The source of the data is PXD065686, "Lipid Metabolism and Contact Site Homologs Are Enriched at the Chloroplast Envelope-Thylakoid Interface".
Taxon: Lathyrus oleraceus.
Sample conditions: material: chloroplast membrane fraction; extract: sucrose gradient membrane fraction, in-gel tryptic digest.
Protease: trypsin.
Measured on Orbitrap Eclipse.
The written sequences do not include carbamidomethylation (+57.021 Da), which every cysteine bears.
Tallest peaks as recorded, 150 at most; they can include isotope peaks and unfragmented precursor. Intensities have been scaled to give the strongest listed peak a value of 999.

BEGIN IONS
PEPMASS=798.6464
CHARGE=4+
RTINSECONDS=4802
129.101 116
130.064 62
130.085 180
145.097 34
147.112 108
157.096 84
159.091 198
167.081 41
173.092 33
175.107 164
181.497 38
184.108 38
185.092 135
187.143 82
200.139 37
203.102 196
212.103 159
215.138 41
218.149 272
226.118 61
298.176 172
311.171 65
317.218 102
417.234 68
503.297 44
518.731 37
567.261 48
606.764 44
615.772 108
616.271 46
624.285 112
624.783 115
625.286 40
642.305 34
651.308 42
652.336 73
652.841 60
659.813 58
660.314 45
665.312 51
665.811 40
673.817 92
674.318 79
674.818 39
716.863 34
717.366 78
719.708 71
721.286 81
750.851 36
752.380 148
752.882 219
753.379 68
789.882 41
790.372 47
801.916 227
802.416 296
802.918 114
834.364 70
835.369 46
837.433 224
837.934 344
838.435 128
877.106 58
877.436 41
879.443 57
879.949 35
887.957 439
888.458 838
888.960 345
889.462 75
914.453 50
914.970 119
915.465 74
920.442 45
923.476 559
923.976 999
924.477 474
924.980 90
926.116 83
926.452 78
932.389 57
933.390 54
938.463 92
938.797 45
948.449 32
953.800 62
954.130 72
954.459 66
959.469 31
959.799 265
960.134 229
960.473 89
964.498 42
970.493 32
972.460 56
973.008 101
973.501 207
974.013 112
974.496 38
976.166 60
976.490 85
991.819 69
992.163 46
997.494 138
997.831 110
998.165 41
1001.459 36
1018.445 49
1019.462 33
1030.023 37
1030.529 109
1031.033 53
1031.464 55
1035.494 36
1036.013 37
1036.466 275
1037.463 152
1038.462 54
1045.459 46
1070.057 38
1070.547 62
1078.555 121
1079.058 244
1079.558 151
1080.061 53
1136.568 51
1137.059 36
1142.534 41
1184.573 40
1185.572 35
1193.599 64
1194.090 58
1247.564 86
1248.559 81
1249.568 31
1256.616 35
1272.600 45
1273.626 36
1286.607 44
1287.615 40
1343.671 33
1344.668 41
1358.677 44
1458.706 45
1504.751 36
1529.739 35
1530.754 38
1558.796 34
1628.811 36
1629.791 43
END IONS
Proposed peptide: TTITM(+15.99)DKNDPNVATAVAELRENSNSWVAK [very strong, 99%]
Modified residues: oxidation on M5 | Bond coverage: 17 of 28 | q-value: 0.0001 | Measured neutral mass: 3190.556 Da | Order not fixed by the main ion series: M5-D9, L19-S25
Explained peaks: y1-18 129.101 | y1-17 130.085 | internal-AT-28 145.097 | y1 147.112 | imm(W) 159.091 | internal-AT 173.092 | a2 175.107 | internal-PN-28 184.108 | b2-18 185.092 | internal-TI-28 187.143 | y2-18 200.139 | b2 203.102 | internal-PN 212.103 | internal-TI 215.138 | y2 218.149 | b3-18 298.176 | internal-PNV 311.171 | y3 317.218 | b4 417.234 | y4 503.297 | b9^2 518.731 | b10^2 567.261 | b11-17^2 615.772 | b11-17^2 isotope 616.271 | b11^2 624.285 | b11^2 isotope 624.783 | b11^2 2nd isotope 625.286 | y11^2 652.336 | y11^2 isotope 652.841 | b12^2 673.817 | b12^2 isotope 674.318 | b12^2 2nd isotope 674.818 | y12^2 716.863 | b14-18^2 750.851 | y13^2 752.380 | y13^2 isotope 752.882 | y13^2 2nd isotope 753.379 | b7-17 790.372 | y14^2 801.916 | y14^2 isotope 802.416 | y14^2 2nd isotope 802.918 | y15^2 837.433 | y15^2 isotope 837.934 | y15^2 2nd isotope 838.435 | y16-17^2 879.443 | y16-17^2 isotope 879.949 | y16^2 887.957 | y16^2 isotope 888.458 | y16^2 2nd isotope 888.960 | y16^2 3rd isotope 889.462 | y17-17^2 914.970 | y17-17^2 isotope 915.465 | y17^2 923.476 | y17^2 isotope 923.976 | y17^2 2nd isotope 924.477 | y17^2 3rd isotope 924.980 | y26^3 959.469 | y18-17^2 964.498 | b9-64 972.460 | y18^2 973.008 | y18^2 isotope 973.501 | b9-18 1018.445 | y19^2 1030.023 | b9 1036.466 | b9 isotope 1037.463 | b9 2nd isotope 1038.462 | b20-18^2 1070.547 | y20^2 1078.555 | y20^2 isotope 1079.058 | y20^2 2nd isotope 1079.558 | y20^2 3rd isotope 1080.061 | y22-17^2 1184.573 | b11 1247.564 | b11 isotope 1248.559 | b11 2nd isotope 1249.568